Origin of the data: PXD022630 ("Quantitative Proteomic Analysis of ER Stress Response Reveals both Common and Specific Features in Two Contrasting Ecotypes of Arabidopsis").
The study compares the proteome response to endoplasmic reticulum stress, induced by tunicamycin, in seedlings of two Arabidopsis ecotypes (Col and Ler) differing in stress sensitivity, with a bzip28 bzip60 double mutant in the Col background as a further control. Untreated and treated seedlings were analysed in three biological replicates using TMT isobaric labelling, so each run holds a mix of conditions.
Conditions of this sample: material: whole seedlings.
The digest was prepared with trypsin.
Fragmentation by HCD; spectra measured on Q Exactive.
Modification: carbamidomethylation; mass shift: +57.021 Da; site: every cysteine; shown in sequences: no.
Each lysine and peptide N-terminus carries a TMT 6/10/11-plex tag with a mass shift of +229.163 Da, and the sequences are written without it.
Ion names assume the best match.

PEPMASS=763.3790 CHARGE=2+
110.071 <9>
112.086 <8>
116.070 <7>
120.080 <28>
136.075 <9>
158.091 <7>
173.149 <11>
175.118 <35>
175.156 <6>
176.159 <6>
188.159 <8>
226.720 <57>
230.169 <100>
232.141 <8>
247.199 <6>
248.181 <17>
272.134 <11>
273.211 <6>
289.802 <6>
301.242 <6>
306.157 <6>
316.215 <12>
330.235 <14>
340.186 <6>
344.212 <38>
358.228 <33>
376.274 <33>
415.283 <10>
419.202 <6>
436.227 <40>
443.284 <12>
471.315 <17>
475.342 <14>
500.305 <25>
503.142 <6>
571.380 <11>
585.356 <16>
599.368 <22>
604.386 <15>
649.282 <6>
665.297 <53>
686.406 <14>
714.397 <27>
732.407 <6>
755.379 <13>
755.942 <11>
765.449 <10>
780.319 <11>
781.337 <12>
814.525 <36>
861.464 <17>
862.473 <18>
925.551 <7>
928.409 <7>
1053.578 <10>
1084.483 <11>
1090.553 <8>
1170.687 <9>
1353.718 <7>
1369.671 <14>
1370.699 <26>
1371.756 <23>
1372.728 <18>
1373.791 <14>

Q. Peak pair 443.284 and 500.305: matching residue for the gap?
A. Spacing 57.021 -> glycine (G), residue mass 57.021.

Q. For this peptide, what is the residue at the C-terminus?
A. R, arginine.

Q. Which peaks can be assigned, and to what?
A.
y1	175.118
y3	436.227
y6	665.297
y7	780.319
b1	344.212
b2	443.284
b3	500.305
b4	599.368
b6	861.464
b9	1090.553
y1-NH3	158.091
y2-NH3	272.134
y3-NH3	419.202
a1	316.215
a2	415.283
a4	571.380
R-NH3 immonium	112.086
F immonium	120.080
whole tag	230.169
b6 13C	862.473

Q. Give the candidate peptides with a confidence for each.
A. NVGVFN[Deamidated]GGDFNR 0.99

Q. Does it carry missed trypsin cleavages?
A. None present.

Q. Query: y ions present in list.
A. y1, y3, y6 and y7.